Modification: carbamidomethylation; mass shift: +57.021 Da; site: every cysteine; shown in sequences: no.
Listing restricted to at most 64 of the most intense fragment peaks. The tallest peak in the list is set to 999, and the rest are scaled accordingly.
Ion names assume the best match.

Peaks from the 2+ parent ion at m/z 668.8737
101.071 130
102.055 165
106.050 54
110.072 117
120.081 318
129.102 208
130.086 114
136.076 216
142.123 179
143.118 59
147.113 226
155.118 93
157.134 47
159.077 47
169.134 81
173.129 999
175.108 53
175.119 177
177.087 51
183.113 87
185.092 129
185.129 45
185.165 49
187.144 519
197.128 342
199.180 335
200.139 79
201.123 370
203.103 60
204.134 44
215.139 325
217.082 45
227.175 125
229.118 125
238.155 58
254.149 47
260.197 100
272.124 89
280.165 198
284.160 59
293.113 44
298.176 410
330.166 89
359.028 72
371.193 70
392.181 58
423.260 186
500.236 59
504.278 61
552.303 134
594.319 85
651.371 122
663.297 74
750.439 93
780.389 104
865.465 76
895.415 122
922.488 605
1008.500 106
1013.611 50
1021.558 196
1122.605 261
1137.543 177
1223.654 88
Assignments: immonium E 102.055, y1-H2O 129.102, y1-NH3 130.086, immonium Y 136.076, y1 147.113, internal-TV-CO 173.129, internal-TT-CO 175.108, internal-TV-H2O 183.113, internal-TT-H2O 185.092, a2 187.144, b2-H2O 197.128, internal-TV 201.123, internal-TT 203.103, b2 215.139, internal-VE 229.118, y2 260.197, internal-VGD 272.124, internal-EY 293.113, b3-H2O 298.176, internal-VGDV 371.193, internal-VEY 392.181, y3 423.260, y4 552.303, y5 651.371, y6 750.439, y7 865.465, y8 922.488, y9 1021.558, y10 1122.605, y11 1223.654
Leading candidate: ITTVGDVVEYIK, high, 99%
Formula: C61H101N13O20; Error: +3.2 ppm; Cleavages seen: 11 of 11; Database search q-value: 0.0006; Source protein: Acyl carrier protein (acpP, A3DDY8); Protein positions: 60-71; Organism: Acetivibrio thermocellus; Observed mass: 1335.733 Da; Order not fixed by the main ion series: none

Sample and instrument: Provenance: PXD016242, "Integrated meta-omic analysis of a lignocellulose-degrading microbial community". Sample conditions: organism: SEM1b microbial consortium (Ruminiclostridium thermocellum, Coprothermobacter proteolyticus, Methanothermobacter thermautotrophicus and others); material: cells from culture; medium: spruce cellulose medium; time: 38 h. The proteins were cleaved with trypsin. Instrument and fragmentation method: Q Exactive, HCD.